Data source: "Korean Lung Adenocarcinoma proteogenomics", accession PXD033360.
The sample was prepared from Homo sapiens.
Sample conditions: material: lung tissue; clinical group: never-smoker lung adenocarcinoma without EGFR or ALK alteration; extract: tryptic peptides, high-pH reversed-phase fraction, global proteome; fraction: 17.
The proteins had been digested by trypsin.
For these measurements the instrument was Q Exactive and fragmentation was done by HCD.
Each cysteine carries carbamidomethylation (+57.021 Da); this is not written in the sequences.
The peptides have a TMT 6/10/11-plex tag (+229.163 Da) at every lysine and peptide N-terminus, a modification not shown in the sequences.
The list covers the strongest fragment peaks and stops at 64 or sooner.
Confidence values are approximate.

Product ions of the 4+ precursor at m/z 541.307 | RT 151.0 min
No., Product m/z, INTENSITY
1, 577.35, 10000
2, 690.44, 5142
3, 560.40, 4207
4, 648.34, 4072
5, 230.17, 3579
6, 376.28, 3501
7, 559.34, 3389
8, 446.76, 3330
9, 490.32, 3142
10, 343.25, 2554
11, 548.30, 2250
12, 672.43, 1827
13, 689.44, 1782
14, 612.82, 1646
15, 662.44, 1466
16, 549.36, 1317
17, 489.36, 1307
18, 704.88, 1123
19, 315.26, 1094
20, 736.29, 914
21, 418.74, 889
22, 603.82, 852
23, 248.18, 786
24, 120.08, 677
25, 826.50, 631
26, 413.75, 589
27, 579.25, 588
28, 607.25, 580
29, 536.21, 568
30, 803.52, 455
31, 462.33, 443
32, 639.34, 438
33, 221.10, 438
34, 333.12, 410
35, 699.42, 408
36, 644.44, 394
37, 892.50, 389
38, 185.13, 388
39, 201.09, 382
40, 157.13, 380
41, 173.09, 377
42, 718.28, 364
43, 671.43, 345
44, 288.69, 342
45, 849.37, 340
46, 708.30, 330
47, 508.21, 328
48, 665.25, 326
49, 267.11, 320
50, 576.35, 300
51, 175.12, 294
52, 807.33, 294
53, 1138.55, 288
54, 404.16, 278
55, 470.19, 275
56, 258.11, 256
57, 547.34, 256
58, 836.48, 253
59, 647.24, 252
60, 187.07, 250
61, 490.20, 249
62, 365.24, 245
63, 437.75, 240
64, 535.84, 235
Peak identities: 577.35 is b3, 690.44 is b4, 560.40 is y3, 230.17 is cleaved tag, 376.28 is y1, 559.34 is b3-H2O, 490.32 is b2, 343.25 is b1, 672.43 is b4-H2O, 689.44 is y4, 662.44 is a4, 549.36 is a3, 489.36 is y2, 315.26 is a1, 120.08 is immonium F, 826.50 is y5, 413.75 is y5++, 803.52 is b5, 462.33 is a2, 185.13 is int(IA), 201.09 is int(AE), 157.13 is int(IA-CO), 173.09 is int(AE-CO), 671.43 is y4-H2O, 267.11 is int(HE), 258.11 is int(AEG), 187.07 is int(EG)
Rank 1: IFSIIAEGEM[Oxidation]HEAIK (confidence 0.90)
Modified residues: oxidation on M10; Share of listed intensity explained: 66%; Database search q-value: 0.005; From protein: Importin-5 (IPO5, O00410); Measured neutral mass: 2161.199 Da